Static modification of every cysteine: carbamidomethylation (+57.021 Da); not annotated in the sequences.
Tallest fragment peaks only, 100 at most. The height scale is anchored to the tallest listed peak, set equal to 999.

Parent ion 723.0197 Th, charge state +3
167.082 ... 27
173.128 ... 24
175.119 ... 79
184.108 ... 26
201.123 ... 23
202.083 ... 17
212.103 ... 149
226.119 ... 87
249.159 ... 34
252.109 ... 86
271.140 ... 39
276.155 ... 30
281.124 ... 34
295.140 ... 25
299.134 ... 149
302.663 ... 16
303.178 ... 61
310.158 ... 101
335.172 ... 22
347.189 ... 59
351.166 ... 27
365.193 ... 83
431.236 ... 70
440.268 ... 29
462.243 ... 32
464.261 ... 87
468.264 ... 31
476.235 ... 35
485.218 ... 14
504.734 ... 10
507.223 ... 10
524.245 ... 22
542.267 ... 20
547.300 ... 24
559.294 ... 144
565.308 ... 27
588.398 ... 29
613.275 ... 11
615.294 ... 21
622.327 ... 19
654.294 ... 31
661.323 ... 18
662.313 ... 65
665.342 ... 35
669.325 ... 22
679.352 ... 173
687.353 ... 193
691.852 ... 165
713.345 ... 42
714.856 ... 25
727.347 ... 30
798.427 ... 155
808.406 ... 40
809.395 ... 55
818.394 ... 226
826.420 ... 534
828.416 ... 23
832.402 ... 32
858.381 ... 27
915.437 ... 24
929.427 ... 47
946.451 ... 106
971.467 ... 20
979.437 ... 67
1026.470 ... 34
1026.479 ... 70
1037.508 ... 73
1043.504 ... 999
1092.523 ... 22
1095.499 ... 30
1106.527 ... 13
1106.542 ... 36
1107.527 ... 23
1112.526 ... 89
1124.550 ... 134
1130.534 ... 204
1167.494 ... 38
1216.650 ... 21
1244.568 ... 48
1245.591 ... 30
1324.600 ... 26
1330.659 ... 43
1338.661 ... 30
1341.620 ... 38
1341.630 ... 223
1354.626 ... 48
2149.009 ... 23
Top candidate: HNLVTGGFPNSPQMQQQQR
Posterior probability: 0.99
Runners-up: none found
Share of listed intensity explained: 76%
Cleavages seen: 17 of 18
Observed mass: 2166.037 Da
Interpreted peaks: 175.119 -> y1 | 303.178 -> y2 | 431.236 -> y3 | 559.294 -> y4 | 687.353 -> y5 | 818.394 -> y6 | 946.451 -> y7 | 1043.504 -> y8 | 1130.534 -> y9 | 1244.568 -> y10 | 1341.630 -> y11 | 252.109 -> b2 | 365.193 -> b3 | 464.261 -> b4 | 565.308 -> b5 | 622.327 -> b6 | 679.352 -> b7 | 826.420 -> b8 | 462.243 -> b9++ | 1037.508 -> b10 | 1124.550 -> b11 | 542.267 -> y4-NH3 | 929.427 -> y7-NH3 | 1026.479 -> y8-NH3 | 1112.526 -> y9-H2O | 1324.600 -> y11-NH3 | 547.300 -> b5-H2O | 302.663 -> b6-H2O++ | 808.406 -> b8-H2O | 809.395 -> b8-NH3 | 1106.542 -> b11-H2O | 1107.527 -> b11-NH3 | 798.427 -> a8 | 173.128 -> internal VT-CO | 184.108 -> internal PN-CO | 201.123 -> internal VT | 202.083 -> internal NS | 212.103 -> internal PN | 226.119 -> internal PQ | 281.124 -> internal PNS-H2O | 299.134 -> internal PNS | 485.218 -> internal PQMQ | 524.245 -> internal PNSPQ | 613.275 -> internal PQMQQ

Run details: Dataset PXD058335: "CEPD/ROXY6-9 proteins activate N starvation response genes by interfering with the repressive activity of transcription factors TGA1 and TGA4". Sample from Arabidopsis thaliana. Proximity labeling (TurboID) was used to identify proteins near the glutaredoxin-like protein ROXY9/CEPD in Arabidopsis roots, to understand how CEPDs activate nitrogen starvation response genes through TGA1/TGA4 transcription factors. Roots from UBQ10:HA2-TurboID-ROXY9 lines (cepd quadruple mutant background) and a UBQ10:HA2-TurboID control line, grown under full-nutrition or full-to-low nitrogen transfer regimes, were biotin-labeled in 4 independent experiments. Conditions of this sample: strain: Col-0; material: root; treatment: biotin 150 µM, 1 h; extract: streptavidin pull-down of biotinylated proteins. Peptides were produced with trypsin as the protease. Which instrument? Q Exactive HF. The software merged each recognised isotope cluster into one peak at charge 1.